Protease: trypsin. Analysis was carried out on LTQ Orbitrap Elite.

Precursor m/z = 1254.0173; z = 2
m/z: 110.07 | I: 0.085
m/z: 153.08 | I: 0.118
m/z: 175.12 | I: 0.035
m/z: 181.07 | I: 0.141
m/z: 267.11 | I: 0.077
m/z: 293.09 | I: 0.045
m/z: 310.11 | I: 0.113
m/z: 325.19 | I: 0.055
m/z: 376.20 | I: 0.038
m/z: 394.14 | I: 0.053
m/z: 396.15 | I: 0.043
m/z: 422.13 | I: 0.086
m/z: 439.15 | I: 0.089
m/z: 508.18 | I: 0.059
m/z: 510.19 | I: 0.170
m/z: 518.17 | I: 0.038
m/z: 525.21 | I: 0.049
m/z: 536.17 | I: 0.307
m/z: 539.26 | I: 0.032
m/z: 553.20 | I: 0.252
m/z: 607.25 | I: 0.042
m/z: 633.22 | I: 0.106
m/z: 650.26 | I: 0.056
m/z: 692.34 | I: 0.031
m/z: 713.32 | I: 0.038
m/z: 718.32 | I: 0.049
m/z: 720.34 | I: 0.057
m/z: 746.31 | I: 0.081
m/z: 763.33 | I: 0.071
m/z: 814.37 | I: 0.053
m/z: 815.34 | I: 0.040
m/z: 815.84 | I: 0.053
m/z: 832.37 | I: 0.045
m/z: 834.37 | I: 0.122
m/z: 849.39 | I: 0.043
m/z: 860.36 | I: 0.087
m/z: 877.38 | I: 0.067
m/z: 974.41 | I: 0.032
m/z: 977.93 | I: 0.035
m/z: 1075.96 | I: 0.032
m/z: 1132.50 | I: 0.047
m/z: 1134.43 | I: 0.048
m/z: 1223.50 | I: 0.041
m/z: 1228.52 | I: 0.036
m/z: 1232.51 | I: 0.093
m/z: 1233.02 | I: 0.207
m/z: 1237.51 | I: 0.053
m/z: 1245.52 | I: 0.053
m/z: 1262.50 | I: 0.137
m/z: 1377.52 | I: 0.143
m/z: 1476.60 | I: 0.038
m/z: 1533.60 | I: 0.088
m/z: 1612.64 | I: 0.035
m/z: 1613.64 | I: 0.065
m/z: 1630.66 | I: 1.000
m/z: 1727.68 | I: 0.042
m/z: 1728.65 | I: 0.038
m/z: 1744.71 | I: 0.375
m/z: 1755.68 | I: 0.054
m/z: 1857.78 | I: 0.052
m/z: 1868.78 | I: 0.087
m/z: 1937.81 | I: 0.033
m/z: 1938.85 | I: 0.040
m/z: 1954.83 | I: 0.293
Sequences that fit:
  [+43.0058]-HEENPINPGVDQC[+57.0215]C[+57.0215]TSSYSNR (fairly confident)
Chemical formula: C99H151N33O40S2
Calculated mass: 2506.0237 Da
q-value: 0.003
Observed mass: 2506.020 Da
Residues whose order the peaks leave open: S19-N20
Annotated peaks: y1 = 175.12, y3 = 376.20, y4 = 539.26, y6 = 713.32, y7 = 814.37, y8 = 974.41, y9 = 1134.43, y10 = 1262.50, y11 = 1377.52, y12 = 1476.60, y13 = 1533.60, y14 = 1630.66, y14++ = 815.84, y15 = 1744.71, y16 = 1857.78, y17 = 1954.83, y17++ = 977.93, b1 = 181.07, b2 = 310.11, b3 = 439.15, b4 = 553.20, b5 = 650.26, b6 = 763.33, b7 = 877.38, y14-H2O = 1612.64, y14-NH3 = 1613.64, y15-NH3 = 1727.68, y17-NH3 = 1937.81, b4-NH3 = 536.17, b5-NH3 = 633.22, b6-NH3 = 746.31, b7-NH3 = 860.36, b11-NH3 = 1228.52, a1 = 153.08, a4 = 525.21, a7 = 849.39, parent-NH3++ = 1245.52, int NPI = 325.19, H immonium = 110.07